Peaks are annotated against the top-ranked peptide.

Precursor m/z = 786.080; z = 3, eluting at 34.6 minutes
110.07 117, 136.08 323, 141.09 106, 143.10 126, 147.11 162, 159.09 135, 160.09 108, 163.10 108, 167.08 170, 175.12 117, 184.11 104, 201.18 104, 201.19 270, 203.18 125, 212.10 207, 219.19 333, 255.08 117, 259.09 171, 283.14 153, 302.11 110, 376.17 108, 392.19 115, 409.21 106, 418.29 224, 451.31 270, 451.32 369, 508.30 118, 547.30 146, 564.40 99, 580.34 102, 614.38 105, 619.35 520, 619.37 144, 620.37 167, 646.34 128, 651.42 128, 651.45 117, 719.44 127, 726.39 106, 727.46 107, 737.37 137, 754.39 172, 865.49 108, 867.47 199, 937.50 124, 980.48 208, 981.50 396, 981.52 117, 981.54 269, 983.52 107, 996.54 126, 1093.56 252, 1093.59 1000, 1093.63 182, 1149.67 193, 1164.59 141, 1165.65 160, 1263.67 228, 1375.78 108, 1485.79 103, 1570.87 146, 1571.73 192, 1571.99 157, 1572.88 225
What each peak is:
y1 175.12
y5 619.35
y7 865.49
y8 996.54
y9 1093.59
y9++ 547.30
b5 754.39
b6 867.47
b7 981.52
b10 1263.67
y3-NH3 392.19
int. PNA 283.14
int. PMF 376.17
Y immonium 136.08
Call: (itraq8)-SSSSTLNPNAPMFVPLAYR
Conf.: high
Modified residues: an iTRAQ 8-plex tag on the N-terminus
Formula: C98[13C]7H166N27[15N]O31S
Monoisotopic mass: 2355.2200 Da
Share of listed intensity explained: 30%
Backbone bonds with an ion: 8 of 18
Precursor neutral mass: 2355.218 Da
Order taken from the database: S1-T5, P8-A10, F13-V14, P15-Y18

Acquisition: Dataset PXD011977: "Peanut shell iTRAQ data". Organism(s): Arachis hypogaea. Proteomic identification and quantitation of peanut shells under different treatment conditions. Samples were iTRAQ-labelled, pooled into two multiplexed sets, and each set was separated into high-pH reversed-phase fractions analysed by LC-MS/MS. The sample: run type: fraction series; material: shell; extract: high-pH reversed-phase peptide fraction; itraq channels: mixed treatment conditions. The protein sample was treated with trypsin for digestion. Source instrument: TripleTOF 5600.